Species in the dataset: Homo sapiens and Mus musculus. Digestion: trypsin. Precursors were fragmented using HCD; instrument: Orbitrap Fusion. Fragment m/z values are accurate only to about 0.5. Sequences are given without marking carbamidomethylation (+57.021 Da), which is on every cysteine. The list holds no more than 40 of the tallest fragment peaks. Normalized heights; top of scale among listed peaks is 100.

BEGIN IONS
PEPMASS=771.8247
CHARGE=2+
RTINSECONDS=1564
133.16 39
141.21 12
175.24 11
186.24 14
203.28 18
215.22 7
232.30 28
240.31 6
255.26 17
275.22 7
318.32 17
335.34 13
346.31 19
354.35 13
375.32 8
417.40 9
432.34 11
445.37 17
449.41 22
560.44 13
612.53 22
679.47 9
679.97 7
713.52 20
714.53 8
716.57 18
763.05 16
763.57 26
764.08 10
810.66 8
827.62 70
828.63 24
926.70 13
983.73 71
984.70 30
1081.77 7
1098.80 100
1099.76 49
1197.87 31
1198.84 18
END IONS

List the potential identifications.
GGACVDGVNTYNCR
Chance of being right: 99%

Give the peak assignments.
y1 175.24, b3 186.24, a4 or y2-NH3 318.32, y2 335.34, b4 346.31, a5 417.40, y3-NH3 432.34, b5 445.37, y3 449.41, b6 560.44, y4 612.53, y11²⁺ 679.47, y5 713.52, y5+i 714.53, b8 716.57, prec-H2O²⁺ 763.05, y6-NH3 810.66, y6 827.62, y6+i 828.63, y7 926.70, y8 983.73, y8+i 984.70, y9-NH3 1081.77, y9 1098.80, y9+i 1099.76, y10 1197.87, y10+i 1198.84

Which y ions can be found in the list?
y1, y2, y3, y4, y5, y6, y7, y8, y9, y10 and y11.

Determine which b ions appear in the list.
b3, b4, b5, b6 and b8.